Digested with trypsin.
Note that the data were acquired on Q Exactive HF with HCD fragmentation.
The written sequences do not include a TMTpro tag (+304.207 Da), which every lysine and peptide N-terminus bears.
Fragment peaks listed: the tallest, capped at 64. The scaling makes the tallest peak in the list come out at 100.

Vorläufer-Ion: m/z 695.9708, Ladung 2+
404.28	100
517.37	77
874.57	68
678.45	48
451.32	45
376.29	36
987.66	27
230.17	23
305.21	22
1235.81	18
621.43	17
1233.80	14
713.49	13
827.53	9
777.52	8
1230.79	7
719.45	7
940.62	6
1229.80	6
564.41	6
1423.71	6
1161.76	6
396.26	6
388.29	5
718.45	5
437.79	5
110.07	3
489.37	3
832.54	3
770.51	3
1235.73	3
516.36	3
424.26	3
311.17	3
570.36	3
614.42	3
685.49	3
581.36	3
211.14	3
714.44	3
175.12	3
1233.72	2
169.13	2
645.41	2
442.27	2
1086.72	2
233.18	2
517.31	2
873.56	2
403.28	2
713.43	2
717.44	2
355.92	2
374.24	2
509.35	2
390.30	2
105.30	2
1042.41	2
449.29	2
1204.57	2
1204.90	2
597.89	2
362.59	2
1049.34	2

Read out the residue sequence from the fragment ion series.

Converting the precursor at m/z 695.9708 (2+) to neutral mass gives 1389.927 Da.

The y ions, taken from the C-terminus, build up from water plus a proton (19.018):
y1 451.32: +432.30 = K(+304.21)
y2 564.41: +113.09 = L/I
y3 621.43: +57.02 = G
y4 678.45: +57.02 = G
y5 777.52: +99.07 = V
y6 874.57: +97.05 = P
y7 987.66: +113.09 = L/I
Delta mass, final y ion to intact peptide (MH+): 403.27 = V with the terminal +304.21

Stepping through the b ions from the N-terminus, beginning from a proton (1.007):
b1 404.28: +403.27 = V with the terminal +304.21
b2 517.37: +113.09 = L/I
b3 614.42: +97.05 = P
b4 713.49: +99.07 = V
b5 770.51: +57.02 = G
b6 827.53: +57.02 = G
b7 940.62: +113.09 = L/I
Remainder from the last b ion to MH+ minus water: 432.30 = K(+304.21)

The peptide VLPVGGIK is the match, with a theoretical mass of 1389.920 Da. These steps cannot tell L from I.

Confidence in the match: near certain
Identified fragments:
m/z 404.28: b(1)
m/z 517.37: b(2)
m/z 874.57: y(6)
m/z 678.45: y(4)
m/z 451.32: y(1)
m/z 376.29: a(1)
m/z 987.66: y(7)
m/z 305.21: cleaved tag
m/z 621.43: y(3)
m/z 713.49: b(4)
m/z 827.53: b(6)
m/z 777.52: y(5)
m/z 940.62: b(7)
m/z 564.41: y(2)
m/z 437.79: y(6)++
m/z 489.37: a(2)
m/z 770.51: b(5)
m/z 424.26: internal PVGGI
m/z 311.17: internal PVGG
m/z 614.42: b(3)
m/z 685.49: a(4)
m/z 211.14: internal LP